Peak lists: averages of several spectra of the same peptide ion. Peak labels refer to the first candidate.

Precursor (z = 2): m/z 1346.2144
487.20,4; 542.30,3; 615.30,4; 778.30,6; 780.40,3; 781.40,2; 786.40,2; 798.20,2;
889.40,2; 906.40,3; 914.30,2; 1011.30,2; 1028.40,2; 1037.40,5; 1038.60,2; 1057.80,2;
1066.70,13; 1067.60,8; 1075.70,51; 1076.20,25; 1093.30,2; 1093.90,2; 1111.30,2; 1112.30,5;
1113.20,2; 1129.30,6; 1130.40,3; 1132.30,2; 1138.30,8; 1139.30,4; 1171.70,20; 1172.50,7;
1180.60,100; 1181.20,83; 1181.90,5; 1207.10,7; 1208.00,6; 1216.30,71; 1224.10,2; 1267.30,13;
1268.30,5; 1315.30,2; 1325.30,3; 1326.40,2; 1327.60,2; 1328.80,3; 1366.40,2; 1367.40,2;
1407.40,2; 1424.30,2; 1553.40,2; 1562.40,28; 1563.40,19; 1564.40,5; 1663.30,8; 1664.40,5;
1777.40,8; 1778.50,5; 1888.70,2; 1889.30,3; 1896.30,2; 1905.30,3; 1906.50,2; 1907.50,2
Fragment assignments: 487.20 = y5, 615.30 = y7 +GA, 778.30 = y8 +Y, 906.40 = y9 +Q, 1037.40 = y10 +M, 1138.30 = y11 +T, 1267.30 = y12 +E, 1562.40 = y15 +PVV, 1075.70 = y20++, 1180.60 = y22++ +PL, 1216.30 = y23++ +A, 542.30 = b5, 786.40 = b7 +PF, 914.30 = b8 +Q, 1028.40 = b9 +N, 1129.30 = b10 +T, 1325.30 = b12 +PV, 1553.40 = b14 +VE, 1171.70 = y22-H2O++, 1011.30 = b9-NH3, 1111.30 = b10-H2O, 1112.30 = b10-NH3, 1066.70 = y20-H2O++ or y20-NH3++, 1038.60 = y10 M+1, 1113.20 = b10-NH3 M+1, 1130.40 = b10 M+1, 1139.30 = y11 M+1, 1268.30 = y12 M+1, 1326.40 = b12 M+1, 1563.40 = y15 M+1
First choice: FIAPLPFQNTPVVETMQYGALLGGK
How sure: 0.99
Not ruled out: nothing close
Modified residues: none
Chemical formula: C126H195N29O34S
Calculated monoisotopic mass: 2690.4142 Da
Matched intensity: 64%
Protein match: Farnesyl diphosphate synthase (ispA, P22939)
Protein's organism: Escherichia coli
Order not fixed by the main ion series: F1-I2, P4-L5, P6-F7, P11-V12, G19-A20, L21-K25

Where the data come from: The biological material was derived from Escherichia coli. The technique used to fragment the peptides was CID. Fragment tolerance: 0.5 m/z.